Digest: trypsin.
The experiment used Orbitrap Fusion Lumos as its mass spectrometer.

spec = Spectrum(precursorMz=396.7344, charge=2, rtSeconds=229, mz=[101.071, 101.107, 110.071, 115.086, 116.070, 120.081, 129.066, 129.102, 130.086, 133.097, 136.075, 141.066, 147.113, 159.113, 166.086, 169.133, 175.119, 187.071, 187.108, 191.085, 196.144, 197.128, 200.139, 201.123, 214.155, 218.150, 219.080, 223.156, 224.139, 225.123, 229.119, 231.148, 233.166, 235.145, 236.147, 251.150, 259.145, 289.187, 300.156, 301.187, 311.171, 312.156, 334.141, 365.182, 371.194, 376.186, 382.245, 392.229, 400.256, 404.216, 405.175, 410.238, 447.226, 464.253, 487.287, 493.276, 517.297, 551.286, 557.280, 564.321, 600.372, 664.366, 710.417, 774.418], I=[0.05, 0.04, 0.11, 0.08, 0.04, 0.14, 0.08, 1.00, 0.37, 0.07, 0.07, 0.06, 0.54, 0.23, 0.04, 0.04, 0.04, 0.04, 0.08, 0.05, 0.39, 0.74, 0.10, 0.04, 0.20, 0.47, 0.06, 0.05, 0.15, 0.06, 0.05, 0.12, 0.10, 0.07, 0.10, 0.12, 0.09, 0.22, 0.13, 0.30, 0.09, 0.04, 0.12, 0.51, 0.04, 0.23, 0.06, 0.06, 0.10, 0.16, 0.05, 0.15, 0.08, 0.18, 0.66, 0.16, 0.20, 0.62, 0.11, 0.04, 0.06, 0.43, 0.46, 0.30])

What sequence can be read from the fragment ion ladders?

A neutral mass of 791.454 Da follows from the precursor at m/z 396.7344 with charge 2+.

y series (read from the C-terminus; start 19.018, water plus a proton):
y1 147.113: +128.095 = K
y2 218.150: +71.037 = A
y3 289.187: +71.037 = A
y4 404.216: +115.029 = D
y5 517.297: +113.081 = L/I
y6 664.366: +147.069 = F
Step from the final y ion to the whole peptide (MH+): 128.10 = K

Match: KFLDAAK, calculated mass 791.454 Da. These steps cannot tell L from I.

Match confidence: fairly confident
Next best: KFIDAAK (doubtful)
Annotated peaks (top candidate):
* 129.102 = y1-H2O
* 147.113 = y1
* 218.150 = y2
* 664.366 = y6
* 130.086 = y1-NH3
* 376.186 = int FLD
* 289.187 = y3
* 517.297 = y5
* 404.216 = y4
* 120.081 = immonium F
* 300.156 = int LDA
* 200.139 = y2-H2O
* 259.145 = b2-NH3
* 447.226 = int FLDA
* 371.194 = int LDAA
* 101.107 = a1
* 201.123 = y2-NH3